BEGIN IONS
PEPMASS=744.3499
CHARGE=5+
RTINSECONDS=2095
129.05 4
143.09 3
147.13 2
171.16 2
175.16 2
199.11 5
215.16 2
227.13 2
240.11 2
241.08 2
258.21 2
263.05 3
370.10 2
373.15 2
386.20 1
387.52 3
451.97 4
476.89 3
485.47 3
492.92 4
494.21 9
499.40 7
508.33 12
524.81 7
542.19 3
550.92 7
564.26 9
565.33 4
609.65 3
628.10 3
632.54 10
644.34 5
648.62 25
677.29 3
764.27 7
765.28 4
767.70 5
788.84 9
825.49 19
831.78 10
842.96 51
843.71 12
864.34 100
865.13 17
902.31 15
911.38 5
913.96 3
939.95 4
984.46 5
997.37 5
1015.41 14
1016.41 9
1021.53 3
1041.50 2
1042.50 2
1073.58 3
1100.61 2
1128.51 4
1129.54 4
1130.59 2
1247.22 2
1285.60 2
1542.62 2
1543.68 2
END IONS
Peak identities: 175.16 y1; 564.26 y6; 677.29 y7; 764.27 y8; 911.38 y9; 524.81 y10(2+); 632.54 y17(3+); 788.84 y21(3+); 831.78 y22(3+); 386.20 b3; 644.34 b5; 902.31 b7; 1015.41 b8; 508.33 b8(2+); 1128.51 b9; 1042.50 b17(2+); 240.11 b2-18; 241.08 b2-17; 997.37 b8-18; 864.34 y23(3+) or b14(2+); 565.33 y6 13C; 765.28 y8 13C; 1016.41 b8 13C
Hits: {"KEKEEEELLPESERPEMLSEQEHM[Oxidation]SISGSSAR": "98%"}
Mods: oxidation on M24
Formula: C152H249N43O61S2
Calculated mass: 3716.7145 Da
Error: -0.4 ppm
Intensity explained: 50%
Cleavages seen: 15 of 31
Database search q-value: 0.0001
Neutral mass: 3716.713 Da
Residues whose order the peaks leave open: K1-K3, S12-P15, E16-M17, L18-E22, S27-A31

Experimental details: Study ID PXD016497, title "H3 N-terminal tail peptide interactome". The sample is from Xenopus laevis. Recorded for this sample: material: egg extract; extract: biotinylated H3.3 N-terminal tail peptide pull-down, streptavidin beads. Proteins were subjected to digestion with trypsin. Instrument used: Orbitrap Fusion. Fragmentation used: HCD. The fragment scans are low resolution (about ±0.5 m/z).